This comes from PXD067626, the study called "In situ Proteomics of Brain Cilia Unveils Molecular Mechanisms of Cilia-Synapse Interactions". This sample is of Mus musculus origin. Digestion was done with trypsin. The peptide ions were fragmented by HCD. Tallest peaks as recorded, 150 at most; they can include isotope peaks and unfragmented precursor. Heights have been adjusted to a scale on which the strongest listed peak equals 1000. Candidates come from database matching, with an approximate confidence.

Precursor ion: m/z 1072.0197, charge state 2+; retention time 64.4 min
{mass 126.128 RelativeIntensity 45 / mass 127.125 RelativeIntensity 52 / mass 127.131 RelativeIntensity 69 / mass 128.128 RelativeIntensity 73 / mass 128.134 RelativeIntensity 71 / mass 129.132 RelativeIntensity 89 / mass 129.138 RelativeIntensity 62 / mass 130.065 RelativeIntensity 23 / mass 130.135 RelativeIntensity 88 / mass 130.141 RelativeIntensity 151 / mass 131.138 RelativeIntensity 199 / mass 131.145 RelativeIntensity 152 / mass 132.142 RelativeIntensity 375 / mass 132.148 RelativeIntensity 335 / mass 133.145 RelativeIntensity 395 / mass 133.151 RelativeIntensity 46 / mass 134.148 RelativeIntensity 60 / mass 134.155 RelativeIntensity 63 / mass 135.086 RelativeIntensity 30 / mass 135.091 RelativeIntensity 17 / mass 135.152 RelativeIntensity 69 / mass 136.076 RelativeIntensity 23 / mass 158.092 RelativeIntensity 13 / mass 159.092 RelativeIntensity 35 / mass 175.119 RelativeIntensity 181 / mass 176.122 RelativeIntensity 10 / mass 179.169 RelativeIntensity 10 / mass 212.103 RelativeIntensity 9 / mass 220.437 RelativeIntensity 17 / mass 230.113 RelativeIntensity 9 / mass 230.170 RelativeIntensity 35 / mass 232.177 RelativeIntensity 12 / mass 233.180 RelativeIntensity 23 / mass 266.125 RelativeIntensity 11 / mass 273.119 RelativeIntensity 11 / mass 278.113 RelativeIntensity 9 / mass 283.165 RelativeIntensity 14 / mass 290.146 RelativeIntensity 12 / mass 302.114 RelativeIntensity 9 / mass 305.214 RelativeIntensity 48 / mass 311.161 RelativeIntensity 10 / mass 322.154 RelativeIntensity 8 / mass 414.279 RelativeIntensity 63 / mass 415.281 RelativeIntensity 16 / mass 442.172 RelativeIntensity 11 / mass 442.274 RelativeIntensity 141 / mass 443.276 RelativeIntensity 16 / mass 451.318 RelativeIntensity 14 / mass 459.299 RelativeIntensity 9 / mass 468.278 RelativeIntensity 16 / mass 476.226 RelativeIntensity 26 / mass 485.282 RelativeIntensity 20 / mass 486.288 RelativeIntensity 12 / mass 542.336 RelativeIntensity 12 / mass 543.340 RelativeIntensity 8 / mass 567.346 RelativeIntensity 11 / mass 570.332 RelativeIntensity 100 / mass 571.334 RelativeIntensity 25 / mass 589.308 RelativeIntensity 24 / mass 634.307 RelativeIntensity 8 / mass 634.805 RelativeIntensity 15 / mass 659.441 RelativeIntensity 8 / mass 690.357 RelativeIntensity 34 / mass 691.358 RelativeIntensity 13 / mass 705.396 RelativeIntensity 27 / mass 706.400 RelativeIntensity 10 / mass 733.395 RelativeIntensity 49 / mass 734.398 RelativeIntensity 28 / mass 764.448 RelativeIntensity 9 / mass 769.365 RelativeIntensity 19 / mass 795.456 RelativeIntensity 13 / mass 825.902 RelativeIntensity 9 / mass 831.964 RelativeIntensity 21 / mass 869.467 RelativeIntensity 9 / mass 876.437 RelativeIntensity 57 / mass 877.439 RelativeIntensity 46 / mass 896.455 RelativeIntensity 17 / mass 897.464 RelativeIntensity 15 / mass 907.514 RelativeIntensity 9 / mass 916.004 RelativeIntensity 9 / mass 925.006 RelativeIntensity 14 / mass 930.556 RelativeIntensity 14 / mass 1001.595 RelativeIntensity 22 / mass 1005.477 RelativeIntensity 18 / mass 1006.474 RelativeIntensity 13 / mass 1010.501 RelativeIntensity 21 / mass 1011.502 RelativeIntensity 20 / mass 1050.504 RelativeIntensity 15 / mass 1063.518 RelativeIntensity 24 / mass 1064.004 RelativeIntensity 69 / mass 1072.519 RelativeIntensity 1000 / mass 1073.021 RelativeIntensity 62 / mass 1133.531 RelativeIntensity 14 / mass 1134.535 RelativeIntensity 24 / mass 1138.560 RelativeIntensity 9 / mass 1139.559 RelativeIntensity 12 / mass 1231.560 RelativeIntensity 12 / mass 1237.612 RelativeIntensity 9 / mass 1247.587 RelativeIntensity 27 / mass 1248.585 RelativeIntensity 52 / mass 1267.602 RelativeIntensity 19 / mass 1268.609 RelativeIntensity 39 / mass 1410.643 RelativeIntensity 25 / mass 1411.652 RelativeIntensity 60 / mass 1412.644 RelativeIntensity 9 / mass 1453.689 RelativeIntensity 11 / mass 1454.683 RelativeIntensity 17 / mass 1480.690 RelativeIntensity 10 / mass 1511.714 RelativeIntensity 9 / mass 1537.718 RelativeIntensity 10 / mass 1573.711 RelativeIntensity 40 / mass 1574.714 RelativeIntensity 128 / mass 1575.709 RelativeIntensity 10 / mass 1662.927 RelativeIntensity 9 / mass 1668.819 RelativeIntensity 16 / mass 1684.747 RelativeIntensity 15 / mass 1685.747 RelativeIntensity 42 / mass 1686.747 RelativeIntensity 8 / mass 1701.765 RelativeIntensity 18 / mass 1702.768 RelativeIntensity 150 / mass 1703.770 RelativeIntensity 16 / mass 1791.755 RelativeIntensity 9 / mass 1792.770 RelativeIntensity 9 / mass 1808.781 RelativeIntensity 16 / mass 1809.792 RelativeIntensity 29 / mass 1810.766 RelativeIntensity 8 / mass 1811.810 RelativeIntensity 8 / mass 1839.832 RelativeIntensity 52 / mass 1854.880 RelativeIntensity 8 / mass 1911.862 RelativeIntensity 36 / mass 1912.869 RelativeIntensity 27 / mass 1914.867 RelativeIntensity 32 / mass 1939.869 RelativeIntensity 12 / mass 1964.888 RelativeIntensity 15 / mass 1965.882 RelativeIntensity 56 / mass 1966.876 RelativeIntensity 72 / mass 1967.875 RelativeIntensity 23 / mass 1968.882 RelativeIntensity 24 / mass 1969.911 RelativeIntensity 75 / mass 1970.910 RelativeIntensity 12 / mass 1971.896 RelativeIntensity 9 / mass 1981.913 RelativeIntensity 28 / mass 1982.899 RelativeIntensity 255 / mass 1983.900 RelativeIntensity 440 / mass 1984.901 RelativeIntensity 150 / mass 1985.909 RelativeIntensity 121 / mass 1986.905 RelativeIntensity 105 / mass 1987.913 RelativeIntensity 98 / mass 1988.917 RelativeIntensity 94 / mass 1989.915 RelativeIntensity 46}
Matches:
* (+304.21)-HQYYNQEWTLWDR	0.99
Modified residues: a TMTpro tag on the N-terminus
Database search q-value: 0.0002
Peak assignments:
- tag reporter, 133.145
- tag reporter, 132.142
- tag reporter, 132.148
- tag reporter, 131.138
- y1, 175.119
- tag reporter, 131.145
- tag reporter, 130.141
- b1, 442.274
- b2, 570.332
- tag reporter, 129.132
- tag reporter, 130.135
- tag reporter, 128.128
- tag reporter, 128.134
- tag reporter, 127.131
- tag reporter, 135.152
- a1, 414.279
- tag reporter, 134.155
- tag reporter, 129.138
- tag reporter, 134.148
- y6, 876.437
- tag reporter, 127.125
- b3, 733.395
- intact tag, 305.214
- tag reporter, 133.151
- y6 isotope, 877.439
- tag reporter, 126.128
- y11, 1573.711
- imm(W), 159.092
- y5, 690.357
- b3 isotope, 734.398
- y9, 1247.587
- a3, 705.396
- y3, 476.226
- b2 isotope, 571.334
- y10, 1410.643
- y4, 589.308
- imm(Y), 136.076
- b5, 1010.501
- b5 isotope, 1011.502
- b7, 1267.602
- y12, 1701.765
- y7, 1005.477
- b4, 896.455
- b8 isotope, 1454.683
- b1 isotope, 443.276
- a1 isotope, 415.281
- y12-NH3, 1684.747
- b4 isotope, 897.464
- y8, 1133.531
- y1-NH3, 158.092
- y7 isotope, 1006.474
- y5 isotope, 691.358
- b6 isotope, 1139.559
- y2, 290.146
- a2, 542.336
- b8, 1453.689
- y2-NH3, 273.119
- y1 isotope, 176.122
- a3 isotope, 706.400
- b6, 1138.560
- b10-NH3^2+, 825.902
- a2 isotope, 543.340
- b7^2+, 634.307